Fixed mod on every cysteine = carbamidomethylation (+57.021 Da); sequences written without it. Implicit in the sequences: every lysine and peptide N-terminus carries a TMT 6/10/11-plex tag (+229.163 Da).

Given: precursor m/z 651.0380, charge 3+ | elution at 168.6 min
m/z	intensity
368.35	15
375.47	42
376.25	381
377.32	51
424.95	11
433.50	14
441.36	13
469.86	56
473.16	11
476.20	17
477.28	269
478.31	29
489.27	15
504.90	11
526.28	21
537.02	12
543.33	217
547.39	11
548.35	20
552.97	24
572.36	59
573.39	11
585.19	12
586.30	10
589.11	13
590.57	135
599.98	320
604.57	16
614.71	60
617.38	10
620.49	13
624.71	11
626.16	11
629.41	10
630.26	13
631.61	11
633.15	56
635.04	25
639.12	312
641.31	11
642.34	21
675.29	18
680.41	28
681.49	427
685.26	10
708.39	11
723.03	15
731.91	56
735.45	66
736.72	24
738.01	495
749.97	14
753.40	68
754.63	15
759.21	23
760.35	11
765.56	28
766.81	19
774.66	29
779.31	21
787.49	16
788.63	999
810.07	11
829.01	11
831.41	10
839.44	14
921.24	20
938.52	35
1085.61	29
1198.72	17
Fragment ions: y1 376.25; y2 477.28; y3 590.57; y4 753.40; b6 938.52; b6^2 469.86; b7 1085.61; b7^2 543.33; b8^2 599.98; b9^2 681.49; b10^2 738.01; b11^2 788.63; y3-H2O 572.36; y4-H2O 735.45; y2 iso1 478.31; y3-H2O iso1 573.39
Call: DPSYFVFLYLTK (confidence 0.99)
Precursor mass error: +0.7 ppm; Matched intensity: 73%; Protein: Prolyl endopeptidase-like (PREPL, Q4J6C6); Protein positions: 249-260; Organism: Homo sapiens; Order not fixed by the main ion series: D1-V6

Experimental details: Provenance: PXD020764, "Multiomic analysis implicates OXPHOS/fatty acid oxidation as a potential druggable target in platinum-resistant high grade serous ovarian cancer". The sample derives from Homo sapiens. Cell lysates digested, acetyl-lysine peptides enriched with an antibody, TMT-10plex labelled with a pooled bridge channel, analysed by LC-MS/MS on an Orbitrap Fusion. Sample details: material: cells; health: high grade serous ovarian cancer; extract: acetyl-lysine peptide enrichment (acetylome); multiplexed conditions: cell line pairs (platinum-sensitive and resistant), carboplatin 8 h, 24 h or vehicle, plus bridge channel. Digestion protease: trypsin. Which instrument and fragmentation? Orbitrap Fusion and CID. Low-resolution MS/MS; allow 0.5 m/z on fragment masses.